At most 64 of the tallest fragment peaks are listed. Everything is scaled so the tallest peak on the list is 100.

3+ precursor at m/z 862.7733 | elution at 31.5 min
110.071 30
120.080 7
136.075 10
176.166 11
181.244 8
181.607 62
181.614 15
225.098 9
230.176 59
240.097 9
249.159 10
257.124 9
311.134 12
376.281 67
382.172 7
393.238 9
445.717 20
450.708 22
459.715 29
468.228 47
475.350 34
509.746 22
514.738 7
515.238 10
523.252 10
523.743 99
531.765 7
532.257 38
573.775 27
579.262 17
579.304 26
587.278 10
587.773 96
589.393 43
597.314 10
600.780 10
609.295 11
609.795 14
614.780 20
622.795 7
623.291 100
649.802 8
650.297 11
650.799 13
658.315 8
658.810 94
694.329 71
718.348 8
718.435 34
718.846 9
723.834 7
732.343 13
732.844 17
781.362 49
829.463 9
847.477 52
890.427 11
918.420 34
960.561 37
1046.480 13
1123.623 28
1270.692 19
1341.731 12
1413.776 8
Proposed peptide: (+229.16)-YGEN(+0.98)SHQQAAFYIEENVK(+229.16)
Estimated probability: 99%
Modified residues: a TMT 6/10/11-plex tag on the N-terminus, deamidation on N4 and a TMT 6/10/11-plex tag on K18; Formula: C110[13C]8H174N26[15N]2O37; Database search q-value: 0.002; Protein: Bifunctional purine biosynthesis protein PurH (purH, Q8X611); Measured neutral mass: 2585.298 Da
Fragment annotation: H immonium = 110.071, F immonium = 120.080, Y immonium = 136.075, int. SH = 225.098, int. QQ = 257.124, y1 = 376.281, b1 = 393.238, b6-H2O++ = 450.708, b6++ = 459.715, y2 = 475.350, b7-H2O++ = 514.738, b7++ = 523.743, b8-NH3++ = 579.262, b3 = 579.304, b8++ = 587.773, y3 = 589.393, b9-NH3++ = 614.780, b9++ = 623.291, b10-H2O++ = 649.802, b10-NH3++ = 650.297, b10-NH3++ iso1 = 650.799, b10++ = 658.810, b4 = 694.329, y4 = 718.435, b11-NH3++ = 723.834, b11++ = 732.343, b11++ iso1 = 732.844, b5 = 781.362, y5-H2O = 829.463, y5 = 847.477, a6 = 890.427, b6 = 918.420, y6 = 960.561, b7 = 1046.480, y7 = 1123.623, y8 = 1270.692, y9 = 1341.731

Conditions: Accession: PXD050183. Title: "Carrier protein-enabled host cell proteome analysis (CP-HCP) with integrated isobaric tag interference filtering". organism=Escherichia coli. Sample conditions: strain: DH5-alpha; material: cell lysate digest; medium: LB broth. Enzyme: trypsin. Fragment spectra were generated by HCD and measured on Orbitrap Fusion.